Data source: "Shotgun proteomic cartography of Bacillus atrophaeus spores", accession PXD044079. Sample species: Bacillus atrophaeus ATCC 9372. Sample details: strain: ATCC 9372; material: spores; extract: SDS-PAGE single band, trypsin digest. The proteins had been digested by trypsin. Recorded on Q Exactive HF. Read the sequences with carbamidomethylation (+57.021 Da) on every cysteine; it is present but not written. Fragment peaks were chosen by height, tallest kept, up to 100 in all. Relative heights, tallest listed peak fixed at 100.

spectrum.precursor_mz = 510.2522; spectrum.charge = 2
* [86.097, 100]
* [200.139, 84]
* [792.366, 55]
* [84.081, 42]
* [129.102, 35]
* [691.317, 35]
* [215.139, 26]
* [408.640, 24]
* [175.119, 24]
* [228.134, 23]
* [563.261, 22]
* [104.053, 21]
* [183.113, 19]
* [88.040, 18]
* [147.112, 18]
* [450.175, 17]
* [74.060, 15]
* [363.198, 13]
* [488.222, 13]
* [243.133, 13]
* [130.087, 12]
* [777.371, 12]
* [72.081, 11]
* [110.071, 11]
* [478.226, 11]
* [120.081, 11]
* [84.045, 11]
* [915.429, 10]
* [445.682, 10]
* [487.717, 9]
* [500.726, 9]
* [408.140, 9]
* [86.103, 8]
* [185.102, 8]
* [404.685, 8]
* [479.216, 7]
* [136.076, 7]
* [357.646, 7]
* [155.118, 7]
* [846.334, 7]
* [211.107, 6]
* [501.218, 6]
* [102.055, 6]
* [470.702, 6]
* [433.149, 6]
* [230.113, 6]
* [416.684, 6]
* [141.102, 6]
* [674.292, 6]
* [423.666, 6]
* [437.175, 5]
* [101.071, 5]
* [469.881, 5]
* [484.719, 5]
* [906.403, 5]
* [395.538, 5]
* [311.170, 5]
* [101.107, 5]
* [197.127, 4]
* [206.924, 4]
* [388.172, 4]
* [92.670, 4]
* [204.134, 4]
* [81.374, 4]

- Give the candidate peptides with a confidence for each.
  NLTQICDR
Posterior probability: 99%

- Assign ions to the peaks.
  immonium T 74.060 | immonium Q-NH3 84.045 | immonium L/I 86.097 | immonium D 88.040 | immonium Q 101.071 | y1+ 175.119 | internal LT-H2O 197.127 | a2+ 200.139 | b2-NH3+ 211.107 | internal LT 215.139 | b2+ 228.134 | internal TQ 230.113 | b3-H2O+ 311.170 | y6-NH3++ 388.172 | y3-NH3+ 433.149 | y3+ 450.175 | y4+ 563.261 | y5-NH3+ 674.292 | y5+ 691.317 | y6+ 792.366

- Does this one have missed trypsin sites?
  It has none.

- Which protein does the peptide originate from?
  CsbB (BATR1942_01865, A0ABN3Z5Z7), residues 56 to 63.

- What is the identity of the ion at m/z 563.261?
  Peak m/z 563.261 -> y4+: the last 4 residues (ICDR), charge 1+.